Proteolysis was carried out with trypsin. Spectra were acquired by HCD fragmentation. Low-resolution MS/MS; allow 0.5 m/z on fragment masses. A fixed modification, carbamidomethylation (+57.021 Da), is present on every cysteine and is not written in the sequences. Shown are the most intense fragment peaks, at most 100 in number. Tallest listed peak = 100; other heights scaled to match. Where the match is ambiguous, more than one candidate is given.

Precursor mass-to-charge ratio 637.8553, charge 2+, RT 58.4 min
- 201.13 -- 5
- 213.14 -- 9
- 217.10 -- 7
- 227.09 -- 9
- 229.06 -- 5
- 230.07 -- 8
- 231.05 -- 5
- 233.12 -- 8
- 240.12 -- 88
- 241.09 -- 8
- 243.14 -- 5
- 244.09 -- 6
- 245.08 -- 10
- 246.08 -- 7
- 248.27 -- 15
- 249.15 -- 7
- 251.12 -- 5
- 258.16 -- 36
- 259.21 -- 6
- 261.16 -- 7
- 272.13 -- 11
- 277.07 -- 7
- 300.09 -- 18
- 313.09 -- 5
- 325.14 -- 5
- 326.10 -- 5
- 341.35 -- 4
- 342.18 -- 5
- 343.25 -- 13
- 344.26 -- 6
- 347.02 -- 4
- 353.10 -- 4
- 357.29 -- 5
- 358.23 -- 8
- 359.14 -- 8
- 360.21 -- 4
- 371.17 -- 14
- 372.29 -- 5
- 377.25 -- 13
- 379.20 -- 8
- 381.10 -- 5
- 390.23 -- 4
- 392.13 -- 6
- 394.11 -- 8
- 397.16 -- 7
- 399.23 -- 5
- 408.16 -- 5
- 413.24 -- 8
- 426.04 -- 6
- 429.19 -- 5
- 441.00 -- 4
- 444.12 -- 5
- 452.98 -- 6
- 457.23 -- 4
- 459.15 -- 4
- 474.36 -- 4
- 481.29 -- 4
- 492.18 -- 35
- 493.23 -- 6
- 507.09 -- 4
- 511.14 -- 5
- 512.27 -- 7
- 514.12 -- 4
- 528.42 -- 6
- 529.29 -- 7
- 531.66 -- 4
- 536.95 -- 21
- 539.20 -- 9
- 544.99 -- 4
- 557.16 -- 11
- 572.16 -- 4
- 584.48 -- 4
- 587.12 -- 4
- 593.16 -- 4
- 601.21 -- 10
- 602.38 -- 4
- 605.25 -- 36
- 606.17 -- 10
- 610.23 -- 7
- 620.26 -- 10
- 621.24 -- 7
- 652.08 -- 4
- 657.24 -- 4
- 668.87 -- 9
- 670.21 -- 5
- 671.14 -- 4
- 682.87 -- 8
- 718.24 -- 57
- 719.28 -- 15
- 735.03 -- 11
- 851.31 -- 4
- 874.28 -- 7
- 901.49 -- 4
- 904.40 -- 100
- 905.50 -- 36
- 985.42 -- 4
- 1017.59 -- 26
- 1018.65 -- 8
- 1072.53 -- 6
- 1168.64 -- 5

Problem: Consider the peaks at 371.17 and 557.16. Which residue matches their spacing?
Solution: The residue mass of tryptophan (W) is 186.08, which matches the gap of 185.99.

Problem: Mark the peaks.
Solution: b3-H2O+ at 240.12, y2+ at 248.27, b3+ at 258.16, a4+ at 343.25, b4-H2O+ at 353.10, y3-H2O+ at 359.14, b4+ at 371.17, b4+ isotope at 372.29, y3+ at 377.25, y4+ at 492.18, y4+ isotope at 493.23, b5-H2O+ at 539.20, b5+ at 557.16, y5+ at 605.25, y5+ isotope at 606.17, b6+ at 670.21, y6+ at 718.24, y6+ isotope at 719.28, y7+ at 904.40, y7+ isotope at 905.50, y8+ at 1017.59, y8+ isotope at 1018.65

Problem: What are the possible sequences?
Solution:
#1 GSLLWLLDETK [very high]

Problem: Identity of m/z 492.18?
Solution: The peak at m/z 492.18 belongs to y4+, i.e. the last 4 residues (DETK), charge 1+.

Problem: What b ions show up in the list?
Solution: b3, b4, b5 and b6.